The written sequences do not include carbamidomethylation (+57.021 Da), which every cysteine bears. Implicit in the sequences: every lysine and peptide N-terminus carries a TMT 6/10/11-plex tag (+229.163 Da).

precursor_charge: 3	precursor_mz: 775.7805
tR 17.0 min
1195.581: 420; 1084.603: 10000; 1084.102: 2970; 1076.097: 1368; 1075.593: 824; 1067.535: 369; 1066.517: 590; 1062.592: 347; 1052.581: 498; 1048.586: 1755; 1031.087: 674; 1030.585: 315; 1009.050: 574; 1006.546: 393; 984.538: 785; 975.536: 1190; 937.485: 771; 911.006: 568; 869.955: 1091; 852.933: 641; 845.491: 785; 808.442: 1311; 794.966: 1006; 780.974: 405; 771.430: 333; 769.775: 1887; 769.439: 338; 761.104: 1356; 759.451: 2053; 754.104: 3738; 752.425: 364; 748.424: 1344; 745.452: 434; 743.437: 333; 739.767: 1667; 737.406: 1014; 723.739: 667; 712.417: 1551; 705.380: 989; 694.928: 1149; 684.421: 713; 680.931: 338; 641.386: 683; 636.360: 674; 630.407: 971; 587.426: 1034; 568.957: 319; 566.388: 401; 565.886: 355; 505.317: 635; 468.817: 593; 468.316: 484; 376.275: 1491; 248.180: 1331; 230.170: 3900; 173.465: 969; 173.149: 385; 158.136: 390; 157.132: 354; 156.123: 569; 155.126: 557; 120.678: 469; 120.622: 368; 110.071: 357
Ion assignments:
y(1)	376.275
y(2)	505.317
y(3)	636.360
y(4)	737.406
y(5)	808.442
y(6)	937.485
y(7)	1066.517
y(8)	1195.581
y(10)(2+)	869.955
b(1)	587.426
b(3)(2+)	565.886
b(4)(2+)	630.407
b(5)(2+)	694.928
b(6)(2+)	759.451
b(7)(2+)	794.966
b(8)(2+)	845.491
b(9)(2+)	911.006
b(10)(2+)	975.536
parent-H2O(3+)	769.775
intact tag	230.170
b(3)(2+) iso1	566.388
Proposed peptide: KWKEEEATMEK (confidence 99%)
Molecular formula: C93[13C]16H177N19[15N]4O29S | From protein: Obg-like ATPase 1 (CTHT_0053310, G0SDX2) | Taxon: Chaetomium thermophilum | Observed mass: 2324.320 Da | Residues whose order the peaks leave open: W2-K3

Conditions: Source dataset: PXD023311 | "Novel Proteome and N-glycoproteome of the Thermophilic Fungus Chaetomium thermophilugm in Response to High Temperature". Biological source: Thermochaetoides thermophila. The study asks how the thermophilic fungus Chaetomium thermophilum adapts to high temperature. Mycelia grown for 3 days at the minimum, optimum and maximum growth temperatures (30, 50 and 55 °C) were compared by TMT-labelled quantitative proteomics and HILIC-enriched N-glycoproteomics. Sample conditions: strain: CGMCC 3.17990; material: mycelium; medium: CCM medium; time: 3 days growth; temperature: 30, 50 and 55 °C mixed in one TMT set; fraction: 18. Enzymatic digestion was performed using trypsin. The peptide ions were fragmented by HCD; the mass spectrometer was Q Exactive Plus.